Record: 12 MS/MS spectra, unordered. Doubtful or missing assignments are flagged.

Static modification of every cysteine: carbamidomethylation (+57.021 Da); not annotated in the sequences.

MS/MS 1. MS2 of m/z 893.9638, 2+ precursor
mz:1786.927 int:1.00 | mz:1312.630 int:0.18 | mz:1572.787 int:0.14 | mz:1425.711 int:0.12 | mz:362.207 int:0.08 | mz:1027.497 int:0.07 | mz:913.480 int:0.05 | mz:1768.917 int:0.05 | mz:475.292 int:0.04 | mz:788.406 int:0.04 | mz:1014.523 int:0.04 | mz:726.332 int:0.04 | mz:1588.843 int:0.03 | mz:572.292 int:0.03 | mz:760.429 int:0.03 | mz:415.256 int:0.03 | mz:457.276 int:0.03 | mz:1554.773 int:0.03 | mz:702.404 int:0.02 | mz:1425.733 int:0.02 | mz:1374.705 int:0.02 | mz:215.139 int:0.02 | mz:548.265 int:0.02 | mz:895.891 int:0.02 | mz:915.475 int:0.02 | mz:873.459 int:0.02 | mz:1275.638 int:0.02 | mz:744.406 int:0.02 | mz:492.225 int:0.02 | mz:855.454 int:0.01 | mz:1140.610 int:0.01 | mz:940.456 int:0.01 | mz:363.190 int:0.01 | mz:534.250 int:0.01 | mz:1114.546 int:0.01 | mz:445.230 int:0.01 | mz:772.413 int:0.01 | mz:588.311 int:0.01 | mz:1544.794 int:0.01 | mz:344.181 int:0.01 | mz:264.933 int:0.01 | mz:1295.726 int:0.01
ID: K[hydroxyisobutyryl]ELDSITPDITPGWK as its M+1 isotope
Posterior probability: 40%
Close rivals: something else 60%
Labelled peaks:
588.311 y5
913.480 y8
1014.523 y9
344.181 b2
572.292 b4
772.413 b6
873.459 b7
1312.630 y12-17
1425.733 y13-17
1554.773 y14-17
855.454 b7-18

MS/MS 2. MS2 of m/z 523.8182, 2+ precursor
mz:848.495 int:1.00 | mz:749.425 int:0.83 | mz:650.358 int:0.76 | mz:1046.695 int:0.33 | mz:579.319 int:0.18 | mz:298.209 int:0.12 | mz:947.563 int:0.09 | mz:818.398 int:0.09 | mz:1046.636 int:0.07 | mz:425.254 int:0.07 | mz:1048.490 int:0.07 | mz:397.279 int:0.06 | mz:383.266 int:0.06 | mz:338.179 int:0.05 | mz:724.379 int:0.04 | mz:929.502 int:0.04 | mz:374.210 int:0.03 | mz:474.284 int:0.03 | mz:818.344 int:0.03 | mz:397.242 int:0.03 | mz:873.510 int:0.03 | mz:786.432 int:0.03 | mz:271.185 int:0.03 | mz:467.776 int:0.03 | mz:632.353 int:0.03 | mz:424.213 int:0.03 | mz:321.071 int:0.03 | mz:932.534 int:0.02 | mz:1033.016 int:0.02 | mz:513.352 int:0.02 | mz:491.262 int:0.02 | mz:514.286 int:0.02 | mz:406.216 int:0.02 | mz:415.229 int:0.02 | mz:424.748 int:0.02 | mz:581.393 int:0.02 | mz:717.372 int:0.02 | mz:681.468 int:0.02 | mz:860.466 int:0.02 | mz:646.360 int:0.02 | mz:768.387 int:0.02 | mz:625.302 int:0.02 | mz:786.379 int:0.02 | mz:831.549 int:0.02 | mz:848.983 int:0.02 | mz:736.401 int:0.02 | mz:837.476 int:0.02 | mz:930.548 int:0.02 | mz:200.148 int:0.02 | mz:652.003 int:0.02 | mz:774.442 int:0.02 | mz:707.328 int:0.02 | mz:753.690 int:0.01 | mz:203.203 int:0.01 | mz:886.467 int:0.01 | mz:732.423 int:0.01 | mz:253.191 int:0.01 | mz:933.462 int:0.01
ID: VVVVAIQYR
Posterior probability: 99%
PTMs: none; Share of listed intensity explained: 68%
Labelled peaks:
338.179 y2
579.319 y4
650.358 y5
749.425 y6
848.495 y7
424.748 y7^2+
947.563 y8
474.284 y8^2+
298.209 b3
397.279 b4
581.393 b6
930.548 y8-17
383.266 int(VVAI)

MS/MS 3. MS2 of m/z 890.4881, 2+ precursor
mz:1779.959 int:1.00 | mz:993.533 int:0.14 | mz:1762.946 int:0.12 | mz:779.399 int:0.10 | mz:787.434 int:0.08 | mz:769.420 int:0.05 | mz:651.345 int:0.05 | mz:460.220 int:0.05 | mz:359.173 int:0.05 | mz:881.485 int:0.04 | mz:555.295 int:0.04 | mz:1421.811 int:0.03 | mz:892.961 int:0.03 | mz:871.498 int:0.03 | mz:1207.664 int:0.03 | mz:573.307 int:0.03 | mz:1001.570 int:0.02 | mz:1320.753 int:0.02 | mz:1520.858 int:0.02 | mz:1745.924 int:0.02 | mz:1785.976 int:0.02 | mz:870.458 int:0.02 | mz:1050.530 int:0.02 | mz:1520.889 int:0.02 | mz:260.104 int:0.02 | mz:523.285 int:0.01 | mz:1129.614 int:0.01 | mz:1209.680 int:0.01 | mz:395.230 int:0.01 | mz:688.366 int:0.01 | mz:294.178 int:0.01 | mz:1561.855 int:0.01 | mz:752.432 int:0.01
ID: MQVTLK[hydroxyisobutyryl]TLQQQTFK
Posterior probability: 90%
PTMs: hydroxyisobutyrylation on K6; Share of listed intensity explained: 86%
Labelled peaks:
294.178 y2
395.230 y3
523.285 y4
651.345 y5
779.399 y6
993.533 y8
1207.664 y9
1320.753 y10
1421.811 y11
1520.858 y12
260.104 b2
359.173 b3
460.220 b4
573.307 b5
787.434 b6
1001.570 b8
1129.614 b9
752.432 y12-17^2+
555.295 b5-18
769.420 b6-18
881.485 p-18^2+
1779.959 p

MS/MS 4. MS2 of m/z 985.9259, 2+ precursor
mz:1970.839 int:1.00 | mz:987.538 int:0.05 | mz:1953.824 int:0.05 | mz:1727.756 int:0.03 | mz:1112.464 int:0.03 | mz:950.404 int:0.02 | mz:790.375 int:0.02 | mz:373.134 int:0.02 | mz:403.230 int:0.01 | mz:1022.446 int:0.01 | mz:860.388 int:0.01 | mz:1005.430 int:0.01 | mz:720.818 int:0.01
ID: NEEASNK[hydroxyisobutyryl]YCQEELDR
Posterior probability: 35%
Close rivals: something else 65%
Labelled peaks:
403.230 y3
1112.464 y8
720.818 y10^2+
1727.756 y13
373.134 b3
1022.446 b8
1005.430 b8-17
1970.839 p

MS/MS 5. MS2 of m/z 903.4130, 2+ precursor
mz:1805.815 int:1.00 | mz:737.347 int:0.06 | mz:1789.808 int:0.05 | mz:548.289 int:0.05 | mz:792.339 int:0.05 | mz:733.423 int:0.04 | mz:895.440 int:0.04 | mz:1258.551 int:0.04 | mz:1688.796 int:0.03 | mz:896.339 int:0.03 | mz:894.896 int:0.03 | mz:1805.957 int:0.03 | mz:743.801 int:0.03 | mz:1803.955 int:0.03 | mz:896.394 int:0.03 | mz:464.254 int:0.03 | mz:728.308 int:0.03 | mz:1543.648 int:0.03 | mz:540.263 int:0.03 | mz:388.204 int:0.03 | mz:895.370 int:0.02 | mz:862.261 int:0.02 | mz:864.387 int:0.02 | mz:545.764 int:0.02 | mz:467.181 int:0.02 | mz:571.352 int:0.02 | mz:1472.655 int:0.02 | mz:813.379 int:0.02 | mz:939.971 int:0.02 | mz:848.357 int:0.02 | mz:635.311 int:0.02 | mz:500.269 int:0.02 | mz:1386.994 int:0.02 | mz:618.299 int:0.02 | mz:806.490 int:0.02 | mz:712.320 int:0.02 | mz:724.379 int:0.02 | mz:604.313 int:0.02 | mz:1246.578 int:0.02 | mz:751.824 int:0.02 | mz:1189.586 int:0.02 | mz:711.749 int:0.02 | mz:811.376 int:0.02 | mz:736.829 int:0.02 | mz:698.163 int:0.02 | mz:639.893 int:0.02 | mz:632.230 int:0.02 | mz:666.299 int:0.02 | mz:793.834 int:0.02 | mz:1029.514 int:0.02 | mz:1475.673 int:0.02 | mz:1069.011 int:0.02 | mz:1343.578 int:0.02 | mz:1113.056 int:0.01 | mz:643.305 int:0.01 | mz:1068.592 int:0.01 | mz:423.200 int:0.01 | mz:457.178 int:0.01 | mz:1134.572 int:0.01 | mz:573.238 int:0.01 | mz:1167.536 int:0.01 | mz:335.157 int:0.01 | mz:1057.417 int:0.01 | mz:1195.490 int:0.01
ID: WFK[hydroxyisobutyryl]SNDEDSFAFAR
Posterior probability: 40%
Close rivals: something else 60%
Labelled peaks:
464.254 y4
813.379 y7
1258.551 y11
1472.655 y12
736.829 y12^2+
548.289 b3
635.311 b4
864.387 b6
1195.490 b9
728.308 y12-17^2+
618.299 b4-17
1543.648 b12-17
894.896 p-17^2+

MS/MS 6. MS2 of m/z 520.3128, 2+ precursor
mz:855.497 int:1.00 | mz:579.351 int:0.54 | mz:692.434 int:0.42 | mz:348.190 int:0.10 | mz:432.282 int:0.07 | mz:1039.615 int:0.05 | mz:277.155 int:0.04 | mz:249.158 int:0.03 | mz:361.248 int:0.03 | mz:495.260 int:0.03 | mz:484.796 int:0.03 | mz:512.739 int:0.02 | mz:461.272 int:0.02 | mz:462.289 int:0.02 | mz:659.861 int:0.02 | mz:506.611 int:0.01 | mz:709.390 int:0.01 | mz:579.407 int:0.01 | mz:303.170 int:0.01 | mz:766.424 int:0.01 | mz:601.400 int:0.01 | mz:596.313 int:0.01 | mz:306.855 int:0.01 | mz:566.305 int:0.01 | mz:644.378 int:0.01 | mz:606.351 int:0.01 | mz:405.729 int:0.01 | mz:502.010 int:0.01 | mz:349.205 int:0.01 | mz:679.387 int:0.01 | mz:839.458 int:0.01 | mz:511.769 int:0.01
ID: AIYIFAK[hydroxyisobutyryl]K
Posterior probability: 75%
Close rivals: AIYIFAKK[hydroxyisobutyryl] 15%
Labelled peaks under the best match:
361.248 y2
432.282 y3
579.351 y4
692.434 y5
855.497 y6
484.796 y7^2+
348.190 b3
461.272 b4
679.387 b6
1039.615 p
249.158 int(IY-28)
277.155 int(IY)
495.260 int(YIFA)

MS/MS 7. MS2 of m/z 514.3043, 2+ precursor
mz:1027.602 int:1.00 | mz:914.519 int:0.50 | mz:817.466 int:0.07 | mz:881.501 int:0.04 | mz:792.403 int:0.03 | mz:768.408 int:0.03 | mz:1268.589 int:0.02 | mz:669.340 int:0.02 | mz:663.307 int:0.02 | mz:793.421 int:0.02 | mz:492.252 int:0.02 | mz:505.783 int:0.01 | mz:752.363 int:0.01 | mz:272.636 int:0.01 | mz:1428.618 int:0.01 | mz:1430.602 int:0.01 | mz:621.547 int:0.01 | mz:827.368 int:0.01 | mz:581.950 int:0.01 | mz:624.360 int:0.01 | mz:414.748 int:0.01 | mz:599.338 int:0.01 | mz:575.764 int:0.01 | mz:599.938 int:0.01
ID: LPDEK[hydroxyisobutyryl]IVK
Posterior probability: 70%
Close rivals: LPDLETVIK 15%; something else 15%
Labelled peaks under the best match:
817.466 y6
914.519 y7
669.340 b5
881.501 b7
505.783 p-17^2+
1027.602 p
768.408 int(PDEK[hydroxyisobutyryl]IV)

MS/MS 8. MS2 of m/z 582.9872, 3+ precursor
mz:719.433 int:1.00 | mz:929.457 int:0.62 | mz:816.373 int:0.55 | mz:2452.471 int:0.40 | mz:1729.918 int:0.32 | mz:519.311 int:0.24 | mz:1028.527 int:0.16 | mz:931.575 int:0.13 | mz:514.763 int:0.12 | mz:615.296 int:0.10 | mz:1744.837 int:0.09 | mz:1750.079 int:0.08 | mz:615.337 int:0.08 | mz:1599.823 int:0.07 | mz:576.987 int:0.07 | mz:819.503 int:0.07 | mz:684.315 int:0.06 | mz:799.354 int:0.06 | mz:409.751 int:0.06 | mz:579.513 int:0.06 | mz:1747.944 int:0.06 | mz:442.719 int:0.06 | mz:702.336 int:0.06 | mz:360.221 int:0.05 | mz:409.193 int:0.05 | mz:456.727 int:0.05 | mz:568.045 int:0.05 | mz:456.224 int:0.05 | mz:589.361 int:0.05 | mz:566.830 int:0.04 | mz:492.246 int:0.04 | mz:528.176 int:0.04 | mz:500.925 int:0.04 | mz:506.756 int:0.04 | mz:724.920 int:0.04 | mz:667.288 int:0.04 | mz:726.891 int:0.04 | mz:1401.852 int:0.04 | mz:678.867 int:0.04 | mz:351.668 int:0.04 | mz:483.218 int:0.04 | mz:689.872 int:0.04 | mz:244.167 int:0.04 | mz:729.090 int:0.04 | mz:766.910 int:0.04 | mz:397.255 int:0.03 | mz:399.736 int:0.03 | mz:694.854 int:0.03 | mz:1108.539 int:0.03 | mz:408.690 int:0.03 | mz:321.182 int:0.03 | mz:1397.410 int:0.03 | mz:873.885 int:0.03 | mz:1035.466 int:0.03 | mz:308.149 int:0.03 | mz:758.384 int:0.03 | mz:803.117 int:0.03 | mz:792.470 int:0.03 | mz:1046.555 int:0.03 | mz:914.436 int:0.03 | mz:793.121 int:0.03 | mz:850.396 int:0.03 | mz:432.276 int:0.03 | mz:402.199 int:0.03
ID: KEEEVSNLVK[Lactyl]STLAK
Posterior probability: 90%
PTMs: lactylation on K10; Share of listed intensity explained: 59%
Labelled peaks:
432.276 y4
519.311 y5
719.433 y6
360.221 y6^2+
409.751 y7^2+
931.575 y8
566.830 y10^2+
615.296 b5
308.149 b5^2+
702.336 b6
351.668 b6^2+
816.373 b7
408.690 b7^2+
929.457 b8
1028.527 b9
514.763 b9^2+
684.315 b6-18
799.354 b7-17
456.224 b8-18^2+
456.727 b8-17^2+
576.987 p-18^3+

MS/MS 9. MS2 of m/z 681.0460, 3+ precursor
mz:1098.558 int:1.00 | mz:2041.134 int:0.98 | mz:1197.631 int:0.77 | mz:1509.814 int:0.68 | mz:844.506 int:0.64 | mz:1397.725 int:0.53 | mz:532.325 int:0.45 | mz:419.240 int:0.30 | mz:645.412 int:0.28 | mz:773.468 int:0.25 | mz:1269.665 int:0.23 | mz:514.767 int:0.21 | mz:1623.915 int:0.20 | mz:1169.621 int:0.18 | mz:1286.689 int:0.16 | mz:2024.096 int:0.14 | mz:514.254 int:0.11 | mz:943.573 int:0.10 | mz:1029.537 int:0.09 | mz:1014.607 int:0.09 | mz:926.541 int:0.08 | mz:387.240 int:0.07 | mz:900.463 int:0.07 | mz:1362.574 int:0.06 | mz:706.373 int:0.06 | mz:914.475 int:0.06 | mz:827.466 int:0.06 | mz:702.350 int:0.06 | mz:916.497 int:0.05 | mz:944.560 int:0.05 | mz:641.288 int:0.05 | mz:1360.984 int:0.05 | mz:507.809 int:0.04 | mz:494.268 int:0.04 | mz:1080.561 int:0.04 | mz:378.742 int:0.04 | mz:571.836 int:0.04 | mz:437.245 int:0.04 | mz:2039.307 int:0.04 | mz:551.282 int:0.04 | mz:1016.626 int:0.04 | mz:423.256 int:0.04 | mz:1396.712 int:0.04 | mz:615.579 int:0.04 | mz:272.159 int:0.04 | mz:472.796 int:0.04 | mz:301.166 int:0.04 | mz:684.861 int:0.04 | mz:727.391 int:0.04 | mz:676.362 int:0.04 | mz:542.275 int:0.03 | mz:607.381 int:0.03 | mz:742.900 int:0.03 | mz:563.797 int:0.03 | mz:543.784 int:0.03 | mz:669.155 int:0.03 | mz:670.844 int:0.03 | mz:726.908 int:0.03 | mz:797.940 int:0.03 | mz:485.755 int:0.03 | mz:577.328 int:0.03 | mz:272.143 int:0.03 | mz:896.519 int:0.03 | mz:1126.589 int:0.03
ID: VDHYLGK[hydroxyisobutyryl]QAVAQILPFR
Posterior probability: 90%
PTMs: hydroxyisobutyrylation on K7; Share of listed intensity explained: 64%
Labelled peaks:
419.240 y3
532.325 y4
645.412 y5
773.468 y6
387.240 y6^2+
844.506 y7
943.573 y8
1014.607 y9
507.809 y9^2+
571.836 y10^2+
1098.558 b9
1197.631 b10
1396.712 b12
1509.814 b13
926.541 y8-17
1080.561 b9-18
2041.134 p
272.159 int(GK[hydroxyisobutyryl])

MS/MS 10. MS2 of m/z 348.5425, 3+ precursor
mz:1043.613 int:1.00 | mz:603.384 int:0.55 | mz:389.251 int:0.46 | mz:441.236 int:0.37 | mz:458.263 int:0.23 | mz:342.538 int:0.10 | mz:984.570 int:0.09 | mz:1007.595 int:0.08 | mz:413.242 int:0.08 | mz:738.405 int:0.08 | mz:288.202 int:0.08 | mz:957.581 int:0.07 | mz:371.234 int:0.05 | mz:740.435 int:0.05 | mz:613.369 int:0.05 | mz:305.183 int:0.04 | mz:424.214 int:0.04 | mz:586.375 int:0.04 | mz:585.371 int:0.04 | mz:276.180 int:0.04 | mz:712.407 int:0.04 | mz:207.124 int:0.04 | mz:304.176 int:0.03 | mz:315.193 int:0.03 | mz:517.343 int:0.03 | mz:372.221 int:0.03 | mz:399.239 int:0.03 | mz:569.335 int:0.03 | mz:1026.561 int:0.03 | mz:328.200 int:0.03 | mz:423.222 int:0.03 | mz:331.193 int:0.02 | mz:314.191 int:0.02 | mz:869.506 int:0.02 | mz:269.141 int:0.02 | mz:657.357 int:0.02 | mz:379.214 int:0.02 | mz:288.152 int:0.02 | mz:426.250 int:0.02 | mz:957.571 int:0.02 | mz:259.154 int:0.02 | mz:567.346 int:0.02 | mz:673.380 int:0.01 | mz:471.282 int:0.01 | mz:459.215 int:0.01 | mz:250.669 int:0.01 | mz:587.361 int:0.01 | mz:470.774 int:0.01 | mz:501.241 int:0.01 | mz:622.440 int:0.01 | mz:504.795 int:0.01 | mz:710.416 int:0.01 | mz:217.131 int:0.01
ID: RFHK[hydroxyisobutyryl]TLR
Posterior probability: 90%
PTMs: hydroxyisobutyrylation on K4; Share of listed intensity explained: 71%
Labelled peaks:
288.202 y2
389.251 y3
603.384 y4
740.435 y5
304.176 b2
441.236 b3
869.506 b6
372.221 y3-17
585.371 y4-18
423.222 b3-18
424.214 b3-17
738.405 b5-18
426.250 b6-18^2+
276.180 a2
413.242 a3
342.538 p-18^3+
1043.613 p

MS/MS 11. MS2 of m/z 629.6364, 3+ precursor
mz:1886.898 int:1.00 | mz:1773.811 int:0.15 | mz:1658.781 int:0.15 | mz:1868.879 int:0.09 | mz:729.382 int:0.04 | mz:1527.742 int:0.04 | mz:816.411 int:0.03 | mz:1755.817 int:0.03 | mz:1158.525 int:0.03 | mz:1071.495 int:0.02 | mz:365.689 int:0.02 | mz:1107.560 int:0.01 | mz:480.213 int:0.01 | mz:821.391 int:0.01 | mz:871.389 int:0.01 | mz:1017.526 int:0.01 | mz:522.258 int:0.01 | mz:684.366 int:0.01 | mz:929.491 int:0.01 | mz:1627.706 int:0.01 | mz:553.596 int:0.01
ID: IDMCK[hydroxyisobutyryl]HSLSPEQDIK
Posterior probability: 85%
Close rivals: something else 15%
PTMs: hydroxyisobutyrylation on K5; Share of listed intensity explained: 90%
Labelled peaks:
729.382 y6
816.411 y7
929.491 y8
684.366 y11^2+
1527.742 y12
1658.781 y13
553.596 y13^3+
1773.811 y14
1071.495 b8
1158.525 b9
1627.706 b13
821.391 y13-17^2+
1755.817 y14-18
1886.898 p

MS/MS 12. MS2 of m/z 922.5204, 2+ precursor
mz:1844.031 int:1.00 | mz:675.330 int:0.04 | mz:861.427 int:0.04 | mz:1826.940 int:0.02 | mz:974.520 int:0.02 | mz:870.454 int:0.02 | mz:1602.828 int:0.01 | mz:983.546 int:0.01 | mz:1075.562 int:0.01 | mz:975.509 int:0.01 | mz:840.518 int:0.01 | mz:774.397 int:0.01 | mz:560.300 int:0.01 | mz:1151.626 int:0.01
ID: K[Lactyl]IEVVKAGDLGVDLTSK
Posterior probability: 30%
Close rivals: KIEVVK[Lactyl]AGDLGVDLTSK 5%; something else 65%
Labelled peaks under the best match:
1075.562 y11
840.518 b7
1844.031 p

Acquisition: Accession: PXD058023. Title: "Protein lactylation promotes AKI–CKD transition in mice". The specimen is from Mus musculus. The study asks whether protein lactylation drives the transition from acute kidney injury to chronic kidney disease in mice. Severe and moderate ischemic AKI models (35 or 25 min bilateral renal ischemia) were compared, and the lactylome of kidney tissue was profiled over time after injury. Enzymatic digestion was performed using trypsin. The mass spectrometer was timsTOF Pro. Charge deconvolution was applied to those fragments whose charge was readable.